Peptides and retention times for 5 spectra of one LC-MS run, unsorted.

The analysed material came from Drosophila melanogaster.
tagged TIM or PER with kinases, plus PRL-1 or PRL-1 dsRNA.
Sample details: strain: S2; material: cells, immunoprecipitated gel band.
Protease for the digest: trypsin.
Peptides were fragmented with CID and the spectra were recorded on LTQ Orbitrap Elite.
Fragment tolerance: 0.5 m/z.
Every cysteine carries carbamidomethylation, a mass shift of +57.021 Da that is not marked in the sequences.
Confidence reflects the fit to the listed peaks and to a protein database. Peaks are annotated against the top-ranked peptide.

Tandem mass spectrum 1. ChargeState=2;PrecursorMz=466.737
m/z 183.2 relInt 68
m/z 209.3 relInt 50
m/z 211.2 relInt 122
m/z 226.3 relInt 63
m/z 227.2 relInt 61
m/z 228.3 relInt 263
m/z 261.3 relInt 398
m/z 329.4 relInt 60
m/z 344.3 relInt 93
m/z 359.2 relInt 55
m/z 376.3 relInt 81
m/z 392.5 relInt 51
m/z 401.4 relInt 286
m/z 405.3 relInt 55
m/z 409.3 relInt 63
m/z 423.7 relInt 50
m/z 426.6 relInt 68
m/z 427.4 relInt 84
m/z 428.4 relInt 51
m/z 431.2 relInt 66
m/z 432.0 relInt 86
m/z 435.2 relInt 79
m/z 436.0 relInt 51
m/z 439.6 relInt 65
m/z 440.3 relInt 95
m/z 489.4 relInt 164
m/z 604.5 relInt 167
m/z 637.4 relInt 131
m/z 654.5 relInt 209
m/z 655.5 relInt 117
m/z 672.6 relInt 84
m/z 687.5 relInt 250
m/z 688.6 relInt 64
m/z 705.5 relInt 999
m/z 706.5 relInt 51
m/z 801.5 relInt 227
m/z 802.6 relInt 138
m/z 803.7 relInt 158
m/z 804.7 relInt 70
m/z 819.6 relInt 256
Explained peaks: y2 at 261.3, y3 at 376.3, y4 at 489.4, y5 at 604.5, y6 at 705.5, y7 at 819.6, b2 at 228.3, b3 at 329.4, b6 at 672.6, y6-H2O at 687.5, y6-H2O++ at 344.3, y7-H2O at 801.5, y7-H2O++ at 401.4, b2-NH3 at 211.2, b4-NH3 at 427.4, b6-H2O at 654.5, y6-H2O isotope at 688.6, y6 isotope at 706.5, y7-H2O isotope at 802.6
Proposed peptide: INTDLDNK (0.99)
RT: 27.0 min

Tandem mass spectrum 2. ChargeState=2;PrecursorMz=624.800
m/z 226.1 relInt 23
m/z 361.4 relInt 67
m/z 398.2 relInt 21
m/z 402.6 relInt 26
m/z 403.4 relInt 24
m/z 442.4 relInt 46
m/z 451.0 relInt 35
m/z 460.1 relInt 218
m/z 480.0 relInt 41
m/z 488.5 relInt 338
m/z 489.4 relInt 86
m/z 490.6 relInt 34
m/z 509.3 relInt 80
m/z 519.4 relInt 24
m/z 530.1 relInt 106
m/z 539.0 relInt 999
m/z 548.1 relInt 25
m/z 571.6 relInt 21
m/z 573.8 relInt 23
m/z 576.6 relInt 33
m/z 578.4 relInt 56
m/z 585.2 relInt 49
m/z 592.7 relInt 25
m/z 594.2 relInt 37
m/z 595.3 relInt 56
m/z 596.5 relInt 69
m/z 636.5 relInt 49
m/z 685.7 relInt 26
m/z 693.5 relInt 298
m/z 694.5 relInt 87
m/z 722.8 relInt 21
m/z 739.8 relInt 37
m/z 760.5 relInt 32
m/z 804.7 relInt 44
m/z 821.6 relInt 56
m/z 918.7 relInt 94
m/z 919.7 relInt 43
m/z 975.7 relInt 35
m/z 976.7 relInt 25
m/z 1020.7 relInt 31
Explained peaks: y3 at 361.4, y4 at 489.4, y5 at 636.5, y6 at 693.5, y7 at 821.6, y8 at 918.7, y8++ at 460.1, y9 at 975.7, y9++ at 488.5, y10++ at 539.0, b8 at 760.5, y10-H2O++ at 530.1, b7-H2O at 595.3, y6 isotope at 694.5, y8 isotope at 919.7, y9 isotope at 976.7
Proposed peptide: GDTGPQGFKGER (0.99)
RT: 24.9 min

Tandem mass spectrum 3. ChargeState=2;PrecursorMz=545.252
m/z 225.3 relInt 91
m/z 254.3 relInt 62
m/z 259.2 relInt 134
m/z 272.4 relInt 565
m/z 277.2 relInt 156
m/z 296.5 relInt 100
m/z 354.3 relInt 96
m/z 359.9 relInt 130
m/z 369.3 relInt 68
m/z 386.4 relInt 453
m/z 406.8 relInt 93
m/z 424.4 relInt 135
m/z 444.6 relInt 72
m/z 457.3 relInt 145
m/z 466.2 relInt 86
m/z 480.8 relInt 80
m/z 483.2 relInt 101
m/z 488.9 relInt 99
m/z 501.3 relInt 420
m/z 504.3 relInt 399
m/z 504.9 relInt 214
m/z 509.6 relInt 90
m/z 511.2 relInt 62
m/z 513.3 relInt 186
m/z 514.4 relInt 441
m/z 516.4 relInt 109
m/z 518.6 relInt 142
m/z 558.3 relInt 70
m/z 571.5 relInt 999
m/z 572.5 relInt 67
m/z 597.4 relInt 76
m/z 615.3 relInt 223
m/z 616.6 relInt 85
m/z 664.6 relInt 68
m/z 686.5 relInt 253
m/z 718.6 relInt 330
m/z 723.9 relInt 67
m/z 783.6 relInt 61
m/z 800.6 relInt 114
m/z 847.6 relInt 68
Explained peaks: y2 at 272.4, y3 at 386.4, y4 at 457.3, y5 at 514.4, y6 at 571.5, y7 at 718.6, y7++ at 359.9, y8 at 847.6, y8++ at 424.4, y9++ at 480.8, y2-H2O at 254.3, y3-NH3 at 369.3, b2-H2O at 225.3, b3-H2O at 354.3, b4-H2O at 501.3, b5-H2O at 558.3, b6-H2O at 615.3, y6 isotope at 572.5
Proposed peptide: ELEM(ox)GGANPR (0.99)
RT: 20.6 min

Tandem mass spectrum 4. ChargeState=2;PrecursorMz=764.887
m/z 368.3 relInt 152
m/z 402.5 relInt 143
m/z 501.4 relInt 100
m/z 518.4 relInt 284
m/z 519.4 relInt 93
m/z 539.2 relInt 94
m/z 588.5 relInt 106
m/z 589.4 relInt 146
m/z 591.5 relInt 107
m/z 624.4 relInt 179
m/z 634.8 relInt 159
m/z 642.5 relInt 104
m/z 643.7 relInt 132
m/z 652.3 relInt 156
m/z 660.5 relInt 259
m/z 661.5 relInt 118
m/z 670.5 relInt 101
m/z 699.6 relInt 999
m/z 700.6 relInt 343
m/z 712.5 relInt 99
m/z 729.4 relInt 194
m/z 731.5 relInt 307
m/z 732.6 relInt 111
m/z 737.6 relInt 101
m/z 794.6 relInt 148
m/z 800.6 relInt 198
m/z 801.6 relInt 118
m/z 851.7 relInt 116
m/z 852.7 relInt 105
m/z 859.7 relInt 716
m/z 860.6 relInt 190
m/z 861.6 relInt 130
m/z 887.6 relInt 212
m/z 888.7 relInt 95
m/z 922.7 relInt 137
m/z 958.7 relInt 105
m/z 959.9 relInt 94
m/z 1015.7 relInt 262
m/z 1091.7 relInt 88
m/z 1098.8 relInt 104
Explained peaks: y3 at 402.5, y4 at 501.4, y6 at 699.6, y7 at 800.6, y8 at 887.6, y9 at 1015.7, b5 at 642.5, b6 at 729.4, b3-H2O at 368.3, b5-H2O at 624.4, b6-NH3 at 712.5, y6 isotope at 700.6, y7 isotope at 801.6, y8 isotope at 888.7
Proposed peptide: EQQQQSTPTVQVR (0.99)
RT: 30.2 min

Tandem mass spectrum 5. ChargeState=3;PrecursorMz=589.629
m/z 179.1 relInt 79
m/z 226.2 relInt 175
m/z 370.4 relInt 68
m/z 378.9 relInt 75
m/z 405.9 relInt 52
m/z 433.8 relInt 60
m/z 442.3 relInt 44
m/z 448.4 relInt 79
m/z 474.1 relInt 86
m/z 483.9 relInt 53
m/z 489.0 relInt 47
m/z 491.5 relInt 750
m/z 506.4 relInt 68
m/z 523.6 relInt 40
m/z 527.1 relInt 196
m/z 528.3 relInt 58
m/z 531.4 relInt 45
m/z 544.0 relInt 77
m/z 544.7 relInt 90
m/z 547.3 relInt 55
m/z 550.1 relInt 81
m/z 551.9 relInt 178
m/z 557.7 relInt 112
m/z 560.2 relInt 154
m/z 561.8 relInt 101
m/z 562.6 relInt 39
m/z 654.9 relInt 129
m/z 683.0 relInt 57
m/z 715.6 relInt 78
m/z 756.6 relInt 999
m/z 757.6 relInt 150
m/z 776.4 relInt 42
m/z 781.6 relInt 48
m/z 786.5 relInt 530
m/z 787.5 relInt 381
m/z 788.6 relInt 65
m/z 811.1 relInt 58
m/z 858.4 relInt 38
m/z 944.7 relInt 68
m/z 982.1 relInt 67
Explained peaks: y4 at 531.4, y6 at 756.6, y6++ at 378.9, y8++ at 491.5, y9++ at 527.1, b8 at 715.6, b9 at 786.5, b10++ at 442.3, b11++ at 506.4, b14++ at 683.0, b3-NH3 at 226.2, y6 isotope at 757.6
Proposed peptide: KGGQDSAAAPQPQQQQK (0.99)
RT: 18.3 min